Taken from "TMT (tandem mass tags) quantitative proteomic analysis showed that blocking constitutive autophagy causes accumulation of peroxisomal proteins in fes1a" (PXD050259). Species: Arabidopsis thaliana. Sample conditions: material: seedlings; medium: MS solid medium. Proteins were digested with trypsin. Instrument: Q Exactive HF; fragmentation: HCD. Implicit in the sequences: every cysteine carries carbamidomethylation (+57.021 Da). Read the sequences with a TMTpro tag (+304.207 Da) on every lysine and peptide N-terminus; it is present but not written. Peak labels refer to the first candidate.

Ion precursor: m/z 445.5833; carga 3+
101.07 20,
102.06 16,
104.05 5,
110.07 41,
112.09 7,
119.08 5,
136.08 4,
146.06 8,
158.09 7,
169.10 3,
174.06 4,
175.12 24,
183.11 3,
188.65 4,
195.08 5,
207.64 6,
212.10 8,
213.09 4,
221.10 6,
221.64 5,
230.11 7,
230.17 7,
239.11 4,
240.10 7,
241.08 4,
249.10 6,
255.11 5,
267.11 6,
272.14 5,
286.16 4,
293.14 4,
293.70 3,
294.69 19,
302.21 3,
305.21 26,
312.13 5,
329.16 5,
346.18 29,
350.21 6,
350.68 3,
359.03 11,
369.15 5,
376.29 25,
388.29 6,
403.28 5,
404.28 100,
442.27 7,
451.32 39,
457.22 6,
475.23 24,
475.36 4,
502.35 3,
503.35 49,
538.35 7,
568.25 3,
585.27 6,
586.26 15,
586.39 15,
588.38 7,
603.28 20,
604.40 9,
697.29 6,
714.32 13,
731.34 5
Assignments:
- 101.07: imm. Q
- 102.06: imm. E
- 112.09: imm. R-NH3
- 158.09: y1-NH3
- 175.12: y1
- 212.10: int(TQ-H2O)
- 230.11: int(TQ)
- 272.14: y2-NH3
- 293.14: y5-H2O(2+)
- 305.21: tag ion
- 329.16: y3-NH3
- 346.18: y3
- 376.29: a1
- 404.28: b1
- 457.22: y4-H2O
- 475.23: y4
- 475.36: a2
- 503.35: b2
- 585.27: y5-H2O
- 586.26: y5-NH3
- 586.39: b3-H2O
- 603.28: y5
- 604.40: b3
- 714.32: y6-NH3
- 731.34: y6
Candidate: VVTQQEGNR 99%
Elemental formula: C49[13C]7H96N16[15N]2O19 | Theoretical neutral mass: 1333.7275 Da | Mass error: +0.5 ppm | Intensity explained: 61% | Observed mass: 1333.728 Da